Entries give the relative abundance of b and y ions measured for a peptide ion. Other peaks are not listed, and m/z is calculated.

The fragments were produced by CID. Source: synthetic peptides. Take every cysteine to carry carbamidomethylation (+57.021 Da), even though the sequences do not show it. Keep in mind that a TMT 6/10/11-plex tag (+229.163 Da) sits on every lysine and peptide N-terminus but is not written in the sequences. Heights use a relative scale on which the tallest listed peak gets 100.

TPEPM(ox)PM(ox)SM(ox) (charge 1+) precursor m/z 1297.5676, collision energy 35
497.17 20 y4
557.31 42 b3
654.37 3 b4
741.26 59 y6
801.40 45 b5
967.36 100 y8
1045.49 8 b7
1132.52 21 b8

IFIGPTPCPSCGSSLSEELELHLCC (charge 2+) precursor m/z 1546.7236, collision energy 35
452.16 1 y3
490.32 31 b2
589.22 29 y4
603.41 46 b3
660.43 28 b4
702.31 21 y5
745.34 1 y12++
757.48 5 b5
788.85 1 y13++
817.36 1 y14++
831.35 11 y6
858.53 62 b6
940.89 1 y16++
944.43 13 y7
955.58 1 b7
989.42 5 y17++
1069.44 2 y18++
1073.48 11 y8
1115.61 54 b8
1117.96 14 y19++
1168.49 3 y20++
1202.52 8 y9
1212.66 2 b9
1217.01 7 y21++
1245.52 19 y22++
1289.55 31 y10
1299.70 18 b10
1302.07 8 y23++
1321.15 100 b22++
1375.60 18 y24++
1377.69 76 b23++
1402.63 11 y11
1457.70 75 b24++
1459.73 23 b11
1489.67 18 y12
1516.75 12 b12
1576.70 8 y13
1603.78 16 b13
1633.72 15 y14
1690.81 10 b14
1793.75 10 y15
1803.90 29 b15
1880.78 4 y16
1890.93 9 b16
1977.84 52 y17

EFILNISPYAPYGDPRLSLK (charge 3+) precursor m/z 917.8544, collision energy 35
359.21 2 b1
376.28 3 y1
471.82 100 y6++
489.36 1 y2
506.28 4 b2
576.39 3 y3
619.37 6 b3
687.90 2 y10++
689.48 5 y4
723.42 2 y11++
732.45 5 b4
845.58 1 y5
846.49 7 b5
853.48 9 y13++
896.99 18 y14++
942.63 14 y6
959.58 8 b6
1010.56 5 y16++
1046.61 8 b7
1067.10 6 y17++
1123.64 3 y18++
1197.18 4 y19++
1306.72 1 b9
1374.79 2 y10
1377.76 4 b10
1792.98 1 y14
1809.93 14 b14

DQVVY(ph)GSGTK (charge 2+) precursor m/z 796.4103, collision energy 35
345.20 92 b1
376.28 71 y1
461.22 1 y6++
473.26 87 b2
477.32 21 y2
510.75 3 y7++
534.34 34 y3
560.29 2 y8++
572.32 100 b3
621.38 20 y4
624.32 4 y9++
671.39 84 b4
678.40 58 y5
914.42 44 b5
921.43 56 y6
971.44 12 b6
1020.50 82 y7
1058.48 7 b7
1115.50 10 b8
1119.56 56 y8
1216.54 11 b9
1247.62 8 y9

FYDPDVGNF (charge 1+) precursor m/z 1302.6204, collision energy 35
377.24 3 b1
540.30 10 b2
648.30 6 y6
655.33 100 b3
867.41 61 b5
926.39 1 y8
966.48 26 b6
1023.50 9 b7
1137.54 22 b8

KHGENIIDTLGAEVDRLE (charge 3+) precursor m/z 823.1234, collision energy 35
294.22 1 b1++
362.75 6 b2++
391.26 4 b3++
417.25 21 y3
455.78 11 b4++
512.80 80 b5++
532.27 4 y4
551.79 1 y10++
569.34 45 b6++
587.43 10 b1
625.88 30 b7++
631.34 17 y5
665.85 3 y12++
683.40 100 b8++
722.39 3 y13++
724.49 59 b2
733.92 16 b9++
760.38 15 y6
779.41 3 y14++
781.51 16 b3
790.46 31 b10++
831.42 12 y7
854.49 21 b12++
872.44 2 y16++
888.44 75 y8
910.55 5 b4
919.01 26 b13++
940.97 3 y17++
968.55 8 b14++
1001.53 18 y9
1024.59 4 b5
1026.06 30 b15++
1102.57 51 y10
1104.11 11 b16++
1137.68 4 b6
1160.65 3 b17++
1217.60 28 y11
1250.76 2 b7
1330.68 16 y12
1365.79 2 b8
1443.77 3 y13
1557.81 3 y14
1743.88 2 y16

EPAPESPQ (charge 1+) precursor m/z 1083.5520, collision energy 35
331.16 7 y3
359.21 8 b1
456.27 7 b2
527.30 44 b3
557.26 43 y5
624.36 3 b4
628.29 2 y6
725.35 100 y7
753.40 59 b5
840.43 84 b6
937.48 6 b7

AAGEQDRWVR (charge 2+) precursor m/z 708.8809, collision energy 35
274.19 2 y2
301.21 6 b1
372.24 5 b2
429.27 4 b3
430.23 1 y6++
460.27 21 y3
479.25 6 b7++
523.26 1 y8++
558.31 24 b4
572.29 5 b8++
616.37 65 y4
621.83 40 b9++
686.37 13 b5
731.39 1 y5
801.39 100 b6
859.45 6 y6
957.50 5 b7
1116.55 2 y9
1143.57 2 b8
1242.64 19 b9